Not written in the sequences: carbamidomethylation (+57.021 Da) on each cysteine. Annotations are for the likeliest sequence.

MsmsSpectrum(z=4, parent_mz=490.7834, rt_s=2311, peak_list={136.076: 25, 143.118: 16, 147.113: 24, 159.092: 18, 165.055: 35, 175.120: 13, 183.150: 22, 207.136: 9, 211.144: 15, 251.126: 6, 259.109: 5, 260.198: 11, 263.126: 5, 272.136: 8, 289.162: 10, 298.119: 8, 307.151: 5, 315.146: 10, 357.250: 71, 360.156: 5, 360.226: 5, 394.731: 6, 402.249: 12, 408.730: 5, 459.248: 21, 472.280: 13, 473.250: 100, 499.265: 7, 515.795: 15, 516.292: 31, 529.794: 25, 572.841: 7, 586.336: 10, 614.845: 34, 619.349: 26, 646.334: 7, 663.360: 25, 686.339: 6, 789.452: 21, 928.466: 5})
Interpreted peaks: 147.113: y1 +K; 260.198: y2 +L; 357.250: y3 +P; 472.280: y4 +D; 619.349: y5 +F; 789.452: y7 +GI; 572.841: y10++ +EIL; 408.730: b7++; 473.250: b8++ +E; 529.794: b9++ +I; 586.336: b10++ +L; 614.845: b11++ +G; 686.339: b6-NH3; 928.466: b8-NH3; 183.150: int PL-CO; 211.144: int PL; 272.136: int RD; 360.156: int FDP
Top candidate: ARDGRFLEILGIFDPLK
Confidence: 99%
Mods: none; Precursor error: +5.3 ppm; Intensity explained: 58%; Bonds covered: 10 of 16; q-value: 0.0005; Taxon: Nitrospira moscoviensis; Precursor neutral mass: 1959.104 Da

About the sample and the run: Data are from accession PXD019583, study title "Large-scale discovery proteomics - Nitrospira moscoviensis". Sample: Nitrospira moscoviensis. Sample details: strain: M-1; genome: NZ_CP011801.1; material: cells; medium: NOB mineral salts medium with nitrite; setting: membrane bioreactor, steady state; extract: membrane protein fraction (DDM solubilised). The protein sample was treated with trypsin for digestion. Instrument = Q Exactive.